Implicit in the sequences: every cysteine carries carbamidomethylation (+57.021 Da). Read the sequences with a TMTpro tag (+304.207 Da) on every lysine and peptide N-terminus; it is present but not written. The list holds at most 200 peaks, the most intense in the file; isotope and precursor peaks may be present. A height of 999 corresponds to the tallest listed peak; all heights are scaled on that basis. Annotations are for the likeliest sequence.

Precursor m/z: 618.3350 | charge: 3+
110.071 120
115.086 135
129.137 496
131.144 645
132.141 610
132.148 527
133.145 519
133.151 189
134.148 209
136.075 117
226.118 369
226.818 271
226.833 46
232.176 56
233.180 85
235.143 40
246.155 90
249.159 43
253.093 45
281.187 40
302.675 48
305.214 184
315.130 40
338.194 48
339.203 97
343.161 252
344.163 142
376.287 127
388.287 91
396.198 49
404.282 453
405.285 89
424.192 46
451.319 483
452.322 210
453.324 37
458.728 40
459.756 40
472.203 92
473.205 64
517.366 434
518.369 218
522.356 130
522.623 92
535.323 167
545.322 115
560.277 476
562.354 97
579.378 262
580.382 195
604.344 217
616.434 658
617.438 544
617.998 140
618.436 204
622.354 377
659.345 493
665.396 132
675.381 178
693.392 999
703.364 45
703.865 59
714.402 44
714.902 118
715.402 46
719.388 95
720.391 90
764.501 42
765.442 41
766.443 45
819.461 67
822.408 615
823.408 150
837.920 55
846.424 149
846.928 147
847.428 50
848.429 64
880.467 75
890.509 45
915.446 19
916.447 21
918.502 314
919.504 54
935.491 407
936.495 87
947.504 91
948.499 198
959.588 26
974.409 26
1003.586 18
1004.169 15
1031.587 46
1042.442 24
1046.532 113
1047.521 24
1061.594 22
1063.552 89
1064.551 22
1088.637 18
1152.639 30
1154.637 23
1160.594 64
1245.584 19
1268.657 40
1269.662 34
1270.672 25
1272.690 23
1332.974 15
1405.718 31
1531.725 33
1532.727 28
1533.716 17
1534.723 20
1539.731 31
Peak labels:
693.392	b(4)
131.144	reporter ion
822.408	y(7)
132.141	reporter ion
132.148	reporter ion
133.145	reporter ion
129.137	reporter ion
659.345	y(6)
560.277	y(5)
404.282	b(1)
935.491	y(8)
622.354	b(3)
226.118	internal PQ
918.502	b(6)
604.344	b(3)-H2O
134.148	reporter ion
133.151	reporter ion
305.214	intact tag
675.381	b(4)-H2O
535.323	b(2)
823.408	y(7) isotope
665.396	a(4)
376.287	a(1)
136.075	immonium Y
1046.532	y(9)-NH3
339.203	internal PQL
246.155	y(2)
405.285	b(1) isotope
1063.552	y(9)
936.495	y(8) isotope
1160.594	y(10)
919.504	b(6) isotope
1031.587	b(7)
890.509	a(6)
315.130	internal GQE
1064.551	y(9) isotope
1003.586	a(7)
Proposed peptide: VMSAPQLYVGQEAR, high, 99%
Error: -0.3 ppm
Intensity explained: 56%
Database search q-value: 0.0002
Precursor neutral mass: 1851.983 Da

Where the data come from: Cleavage enzyme: trypsin. MS/MS acquired on Orbitrap Fusion Lumos.